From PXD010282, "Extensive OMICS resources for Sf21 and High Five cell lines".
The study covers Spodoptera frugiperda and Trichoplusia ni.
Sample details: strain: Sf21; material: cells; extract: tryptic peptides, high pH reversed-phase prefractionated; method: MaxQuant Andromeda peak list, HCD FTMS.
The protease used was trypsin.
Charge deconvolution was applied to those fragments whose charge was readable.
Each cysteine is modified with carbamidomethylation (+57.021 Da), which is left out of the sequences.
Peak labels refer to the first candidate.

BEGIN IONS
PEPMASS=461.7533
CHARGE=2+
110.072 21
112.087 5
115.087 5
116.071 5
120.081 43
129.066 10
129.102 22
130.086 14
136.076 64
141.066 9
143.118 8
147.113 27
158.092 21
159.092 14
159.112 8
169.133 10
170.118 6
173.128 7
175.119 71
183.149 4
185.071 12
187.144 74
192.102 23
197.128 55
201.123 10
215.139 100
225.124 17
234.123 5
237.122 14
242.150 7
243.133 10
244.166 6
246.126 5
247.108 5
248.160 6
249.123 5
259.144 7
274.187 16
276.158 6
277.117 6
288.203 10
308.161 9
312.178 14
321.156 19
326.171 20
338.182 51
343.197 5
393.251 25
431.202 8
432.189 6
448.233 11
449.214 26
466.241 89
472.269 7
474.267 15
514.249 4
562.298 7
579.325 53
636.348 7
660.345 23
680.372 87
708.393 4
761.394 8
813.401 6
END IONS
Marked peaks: 175.12 [y1], 338.18 [y2], 466.24 [y3], 579.33 [y4], 680.37 [y5], 243.13 [b2], 158.09 [y1-NH3], 321.16 [y2-NH3], 448.23 [y3-H2O], 449.21 [y3-NH3], 562.30 [y4-NH3], 225.12 [b2-H2O], 326.17 [b3-H2O], 215.14 [a2], 242.15 [internal-LQ], 343.20 [internal-TLQ], 112.09 [immonium R-NH3], 136.08 [immonium Y]
Leading candidate: ELTLQYR (prob. 98%)
Formula: C41H67N11O13
Calculated mass: 921.4920 Da
Precursor mass error: +0.1 ppm
Backbone bonds with an ion: 5 of 6
Order not shown by the fragments: E1-L2